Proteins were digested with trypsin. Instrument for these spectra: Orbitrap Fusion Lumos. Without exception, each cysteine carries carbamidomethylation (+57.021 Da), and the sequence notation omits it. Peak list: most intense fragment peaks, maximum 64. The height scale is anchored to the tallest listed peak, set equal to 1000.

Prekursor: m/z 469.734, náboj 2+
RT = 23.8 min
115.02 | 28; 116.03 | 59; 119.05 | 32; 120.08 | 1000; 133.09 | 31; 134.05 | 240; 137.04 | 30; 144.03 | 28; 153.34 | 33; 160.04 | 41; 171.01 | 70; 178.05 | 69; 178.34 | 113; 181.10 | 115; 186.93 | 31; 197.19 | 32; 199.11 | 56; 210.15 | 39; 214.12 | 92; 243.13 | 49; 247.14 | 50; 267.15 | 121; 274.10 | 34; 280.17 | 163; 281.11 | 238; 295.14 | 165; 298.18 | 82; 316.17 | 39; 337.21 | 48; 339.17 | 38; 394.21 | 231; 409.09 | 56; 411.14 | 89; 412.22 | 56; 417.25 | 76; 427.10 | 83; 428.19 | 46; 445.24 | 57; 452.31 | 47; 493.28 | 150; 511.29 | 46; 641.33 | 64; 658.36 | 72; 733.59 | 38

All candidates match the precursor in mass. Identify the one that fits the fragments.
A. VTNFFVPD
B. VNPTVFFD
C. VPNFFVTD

Choice B, VNPTVFFD. b and y ion matches: 1 for A, 7 for B and 1 for C.

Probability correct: 98%
Assignments: 134.05: y1; 281.11: y2; 428.19: y3; 214.12: b2; 412.22: b4; 511.29: b5; 658.36: b6; 116.03: y1-H2O; 394.21: b4-H2O; 493.28: b5-H2O; 641.33: b6-NH3; 181.10: internal PT-H2O; 199.11: internal PT; 247.14: internal VF; 267.15: internal FF-CO; 280.17: internal PTV-H2O; 295.14: internal FF; 298.18: internal PTV; 445.24: internal PTVF; 120.08: immonium F